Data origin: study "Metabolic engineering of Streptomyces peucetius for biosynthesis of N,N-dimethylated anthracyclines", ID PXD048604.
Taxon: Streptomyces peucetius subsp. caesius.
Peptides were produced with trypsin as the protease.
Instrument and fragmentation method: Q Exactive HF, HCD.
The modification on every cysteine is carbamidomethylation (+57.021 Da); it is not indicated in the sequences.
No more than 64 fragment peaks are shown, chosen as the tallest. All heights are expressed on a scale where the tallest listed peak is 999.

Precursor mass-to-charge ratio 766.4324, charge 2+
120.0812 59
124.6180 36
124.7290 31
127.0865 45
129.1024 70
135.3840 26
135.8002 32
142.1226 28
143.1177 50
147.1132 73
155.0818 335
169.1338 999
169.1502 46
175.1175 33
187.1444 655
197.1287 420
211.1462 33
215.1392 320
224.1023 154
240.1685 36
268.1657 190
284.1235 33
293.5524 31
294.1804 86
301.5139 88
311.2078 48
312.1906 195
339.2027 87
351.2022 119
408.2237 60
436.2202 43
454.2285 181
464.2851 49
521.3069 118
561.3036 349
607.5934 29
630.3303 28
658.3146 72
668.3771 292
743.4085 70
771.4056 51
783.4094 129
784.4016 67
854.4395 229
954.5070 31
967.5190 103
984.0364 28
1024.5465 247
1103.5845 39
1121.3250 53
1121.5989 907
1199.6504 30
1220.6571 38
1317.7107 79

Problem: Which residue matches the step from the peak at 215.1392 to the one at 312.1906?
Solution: Peak-to-peak difference 97.0514; matches proline (P), residue mass 97.0528.

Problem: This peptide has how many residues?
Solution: Peptide length = 15 residues.

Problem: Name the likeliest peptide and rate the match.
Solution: TLPVPGLADFGIGFK, very strong, 99%

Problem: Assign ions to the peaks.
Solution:
120.0812,imm F
127.0865,int. PG-CO
129.1024,y_1-H2O
147.1132,y_1
155.0818,int. PG
187.1444,a_2
197.1287,b_2-H2O
215.1392,b_2
268.1657,int. PGL
294.1804,y_2
312.1906,b_3
339.2027,int. PGLA
351.2022,y_3
454.2285,int. PGLAD
464.2851,y_4
521.3069,y_5
561.3036,y_11^2
668.3771,y_6
783.4094,y_7
854.4395,y_8
967.5190,y_9
1024.5465,y_10
1103.5845,y_11-H2O
1121.5989,y_11
1220.6571,y_12
1317.7107,y_13

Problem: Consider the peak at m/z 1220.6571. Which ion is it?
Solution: m/z 1220.6571 corresponds to y_12, i.e. the last 12 residues (VPGLADFGIGFK), charge 1+.

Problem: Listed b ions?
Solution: b2 and b3.

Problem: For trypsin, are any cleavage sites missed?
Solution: Zero missed sites.

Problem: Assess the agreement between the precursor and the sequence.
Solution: Calc. m/z 766.4296, error +3.7 ppm.